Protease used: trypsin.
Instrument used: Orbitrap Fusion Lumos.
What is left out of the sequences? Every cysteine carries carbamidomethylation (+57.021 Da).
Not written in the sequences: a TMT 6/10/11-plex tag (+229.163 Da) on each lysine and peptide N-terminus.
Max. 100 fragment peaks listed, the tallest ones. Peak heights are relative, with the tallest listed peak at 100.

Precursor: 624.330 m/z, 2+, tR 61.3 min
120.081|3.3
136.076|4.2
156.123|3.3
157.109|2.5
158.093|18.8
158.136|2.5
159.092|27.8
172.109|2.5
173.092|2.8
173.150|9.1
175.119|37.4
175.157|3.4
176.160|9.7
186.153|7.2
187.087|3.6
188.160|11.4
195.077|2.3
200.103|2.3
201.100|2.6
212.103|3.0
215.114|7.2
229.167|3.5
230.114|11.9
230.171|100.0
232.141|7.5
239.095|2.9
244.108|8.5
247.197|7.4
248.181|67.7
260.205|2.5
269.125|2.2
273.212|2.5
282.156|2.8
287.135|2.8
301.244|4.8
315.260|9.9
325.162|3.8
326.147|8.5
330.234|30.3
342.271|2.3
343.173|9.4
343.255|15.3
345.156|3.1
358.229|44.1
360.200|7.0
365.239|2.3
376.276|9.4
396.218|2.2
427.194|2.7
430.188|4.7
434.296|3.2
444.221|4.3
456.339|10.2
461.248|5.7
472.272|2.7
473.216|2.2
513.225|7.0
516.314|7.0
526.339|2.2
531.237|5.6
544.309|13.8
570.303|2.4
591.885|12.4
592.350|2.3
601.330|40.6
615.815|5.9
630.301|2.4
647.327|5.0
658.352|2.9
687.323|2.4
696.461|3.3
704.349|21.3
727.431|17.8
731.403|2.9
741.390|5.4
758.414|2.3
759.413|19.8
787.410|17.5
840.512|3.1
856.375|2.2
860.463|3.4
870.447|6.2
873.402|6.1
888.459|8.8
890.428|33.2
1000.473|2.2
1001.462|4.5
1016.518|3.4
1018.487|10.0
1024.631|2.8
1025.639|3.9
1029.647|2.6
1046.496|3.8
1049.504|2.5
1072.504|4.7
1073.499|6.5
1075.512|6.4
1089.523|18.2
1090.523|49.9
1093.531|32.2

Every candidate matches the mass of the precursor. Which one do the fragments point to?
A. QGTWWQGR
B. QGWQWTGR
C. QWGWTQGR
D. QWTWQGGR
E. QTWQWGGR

Answer: C

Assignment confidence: 0.99
Peak labels: y_1-H2O = 157.109 | y_1-NH3 = 158.093 | imm W = 159.092 | y_1 = 175.119 | y_2-NH3 = 215.114 | intact tag = 230.171 | y_2 = 232.141 | TQG-H2O internal = 269.125 | TQG internal = 287.135 | a_1 = 330.234 | y_3-NH3 = 343.173 | GWT internal = 345.156 | b_1 = 358.229 | y_3 = 360.200 | WGW internal = 430.188 | y_4-NH3 = 444.221 | y_4 = 461.248 | GWTQ internal = 473.216 | a_2 = 516.314 | WGWT internal = 531.237 | b_2 = 544.309 | b_3 = 601.330 | precursor-NH3(2+) = 615.815 | y_5-NH3 = 630.301 | y_5 = 647.327 | y_6-NH3 = 687.323 | y_6 = 704.349 | a_4 = 759.413 | b_4 = 787.410 | a_5 = 860.463 | b_5-H2O = 870.447 | y_7-NH3 = 873.402 | b_5 = 888.459 | y_7 = 890.428 | b_6 = 1016.518